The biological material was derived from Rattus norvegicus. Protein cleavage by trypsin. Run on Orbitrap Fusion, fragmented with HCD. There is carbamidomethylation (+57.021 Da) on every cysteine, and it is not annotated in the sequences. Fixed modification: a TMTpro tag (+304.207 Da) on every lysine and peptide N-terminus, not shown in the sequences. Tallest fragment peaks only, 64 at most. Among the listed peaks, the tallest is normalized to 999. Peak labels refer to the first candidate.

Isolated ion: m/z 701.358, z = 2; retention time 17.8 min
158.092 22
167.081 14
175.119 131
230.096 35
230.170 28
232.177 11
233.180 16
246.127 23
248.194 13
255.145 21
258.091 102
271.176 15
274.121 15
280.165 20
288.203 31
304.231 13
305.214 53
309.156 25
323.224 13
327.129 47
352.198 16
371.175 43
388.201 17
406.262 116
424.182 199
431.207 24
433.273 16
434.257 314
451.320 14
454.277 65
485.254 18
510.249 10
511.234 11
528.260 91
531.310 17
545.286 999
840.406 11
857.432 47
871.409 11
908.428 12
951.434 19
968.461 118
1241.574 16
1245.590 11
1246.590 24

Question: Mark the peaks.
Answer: 175.119 y1, 288.203 y2, 545.286 y4, 871.409 y7, 968.461 y8, 434.257 b1, 531.310 b2, 857.432 b5, 158.092 y1-NH3, 271.176 y2-NH3, 431.207 y3-NH3, 528.260 y4-NH3, 951.434 y8-NH3, 840.406 b5-NH3, 406.262 a1, 230.096 internal-PC-CO, 246.127 internal-CL-CO, 258.091 internal-PC, 274.121 internal-CL, 309.156 internal-PPN, 327.129 internal-PND, 371.175 internal-PCL, 424.182 internal-PPND, 305.214 tag ion

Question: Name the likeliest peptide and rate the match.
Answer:
  EPPNDPCLR (confidence 0.99)

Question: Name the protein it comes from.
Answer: Cytoplasmic FMR1-interacting protein (Cyfip2, A0A0G2JT63), residues 525 to 533.